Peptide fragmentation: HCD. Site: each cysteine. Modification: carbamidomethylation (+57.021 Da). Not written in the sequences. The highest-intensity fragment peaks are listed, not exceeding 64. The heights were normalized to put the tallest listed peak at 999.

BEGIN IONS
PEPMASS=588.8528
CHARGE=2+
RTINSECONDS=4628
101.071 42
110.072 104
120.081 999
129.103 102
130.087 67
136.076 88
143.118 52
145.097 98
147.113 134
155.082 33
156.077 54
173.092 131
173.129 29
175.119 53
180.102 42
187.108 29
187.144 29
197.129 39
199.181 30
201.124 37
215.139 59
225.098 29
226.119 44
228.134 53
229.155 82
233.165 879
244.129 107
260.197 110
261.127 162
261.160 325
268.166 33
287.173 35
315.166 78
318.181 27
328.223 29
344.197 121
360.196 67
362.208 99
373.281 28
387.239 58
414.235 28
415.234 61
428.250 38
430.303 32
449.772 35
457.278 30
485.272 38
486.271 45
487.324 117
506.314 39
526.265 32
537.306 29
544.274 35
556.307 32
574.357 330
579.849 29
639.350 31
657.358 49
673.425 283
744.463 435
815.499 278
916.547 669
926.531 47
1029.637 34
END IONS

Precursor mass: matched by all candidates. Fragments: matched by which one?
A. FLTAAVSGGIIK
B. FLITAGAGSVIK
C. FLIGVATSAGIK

The answer is A. Looking at matched b and y ions, we get 13 for A, 6 for B and 5 for C.

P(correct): 99%
Assigned peaks:
120.081  immonium F
233.165  a2
916.547  y10
744.463  y8
574.357  y6
261.160  b2
673.425  y7
815.499  y9
147.113  y1
173.092  TA internal
344.197  b3-H2O
487.324  y5
260.197  y2
244.129  TAA internal
129.103  y1-H2O
362.208  b3
145.097  TA-CO internal
315.166  AVSG internal
130.087  y1-NH3
415.234  b4-H2O
215.139  LT internal
228.134  GGI internal
486.271  b5-H2O
226.119  TAA-H2O internal
506.314  y11-H2O(2+)
197.129  LT-H2O internal
449.772  y10-H2O(2+)
1029.637  y11
155.082  TA-H2O internal
430.303  y4
579.849  precursor-H2O(2+)
187.144  LT-CO internal
187.108  VS internal
373.281  y3